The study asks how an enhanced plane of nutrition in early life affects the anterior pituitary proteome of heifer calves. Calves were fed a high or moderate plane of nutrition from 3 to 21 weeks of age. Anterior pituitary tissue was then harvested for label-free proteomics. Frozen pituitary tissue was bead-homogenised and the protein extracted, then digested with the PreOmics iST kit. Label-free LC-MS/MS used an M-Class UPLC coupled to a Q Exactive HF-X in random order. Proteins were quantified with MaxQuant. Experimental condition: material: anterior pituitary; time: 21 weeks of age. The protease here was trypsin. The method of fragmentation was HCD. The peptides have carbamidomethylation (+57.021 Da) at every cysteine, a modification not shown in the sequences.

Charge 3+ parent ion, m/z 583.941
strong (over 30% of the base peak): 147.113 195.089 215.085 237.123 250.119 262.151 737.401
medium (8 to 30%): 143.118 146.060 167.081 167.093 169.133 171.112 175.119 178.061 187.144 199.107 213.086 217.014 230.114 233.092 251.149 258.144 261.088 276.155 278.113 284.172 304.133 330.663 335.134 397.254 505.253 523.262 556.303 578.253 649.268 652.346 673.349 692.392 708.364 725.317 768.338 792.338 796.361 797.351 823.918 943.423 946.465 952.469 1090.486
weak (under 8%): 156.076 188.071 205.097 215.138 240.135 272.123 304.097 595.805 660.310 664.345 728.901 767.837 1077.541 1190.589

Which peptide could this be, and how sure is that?
GHSAAVHFFAFSNDSR
Probability correct: 99%

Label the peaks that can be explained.
a(2) at 167.093, y(1) at 175.119, b(2) at 195.089, SAA internal at 230.114, y(2) at 262.151, b(7)²⁺ at 330.663, b(6)-H2O at 505.253, b(6) at 523.262, y(5) at 578.253, b(7) at 660.310, y(6) at 725.317, y(7) at 796.361, y(8) at 943.423, y(9) at 1090.486

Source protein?
Transducin beta-like protein 2 (TBL2, Q0P5H6), residues 277 to 292.

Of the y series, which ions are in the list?
y1, y2, y5, y6, y7, y8 and y9.

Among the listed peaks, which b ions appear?
b2, b6 and b7.